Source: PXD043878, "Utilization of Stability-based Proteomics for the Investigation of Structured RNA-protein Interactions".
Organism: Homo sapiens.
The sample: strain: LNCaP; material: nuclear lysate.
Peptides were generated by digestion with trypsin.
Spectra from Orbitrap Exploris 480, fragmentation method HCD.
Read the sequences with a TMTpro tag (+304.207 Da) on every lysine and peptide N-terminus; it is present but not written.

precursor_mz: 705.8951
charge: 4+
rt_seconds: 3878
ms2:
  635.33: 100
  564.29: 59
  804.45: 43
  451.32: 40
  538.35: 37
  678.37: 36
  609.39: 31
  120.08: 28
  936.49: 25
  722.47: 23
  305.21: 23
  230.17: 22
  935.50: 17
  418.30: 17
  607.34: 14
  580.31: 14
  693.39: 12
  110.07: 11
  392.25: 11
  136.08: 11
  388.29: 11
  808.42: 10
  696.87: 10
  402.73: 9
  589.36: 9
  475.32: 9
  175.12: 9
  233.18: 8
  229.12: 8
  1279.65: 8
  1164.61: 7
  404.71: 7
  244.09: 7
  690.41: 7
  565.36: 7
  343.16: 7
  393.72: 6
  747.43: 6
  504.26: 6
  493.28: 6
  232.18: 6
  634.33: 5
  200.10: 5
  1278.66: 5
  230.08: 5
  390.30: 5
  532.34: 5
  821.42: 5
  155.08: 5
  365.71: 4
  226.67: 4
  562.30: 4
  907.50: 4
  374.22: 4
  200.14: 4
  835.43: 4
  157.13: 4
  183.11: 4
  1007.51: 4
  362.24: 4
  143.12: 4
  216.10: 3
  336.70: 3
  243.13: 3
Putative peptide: GMSIDQALAQLEFNDKK
Chance of being right: 98%
Next best: nothing close
Elemental formula: C106[13C]21H209N25[15N]6O37S | Backbone bonds with an ion: 7 of 16 | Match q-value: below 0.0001 | From protein: Large ribosomal subunit protein uL22m (MRPL22, Q9NWU5) | Species: Homo sapiens | Observed mass: 2819.551 Da | Stretches of unproven order: Q6-A7, L8-K16
Assignments: Imm-F 120.08, tag ion 305.21, b1 362.24, y1 451.32, b2 493.28, b3-H2O 562.30, b3 580.31, b4 693.39, b5 808.42, b7 1007.51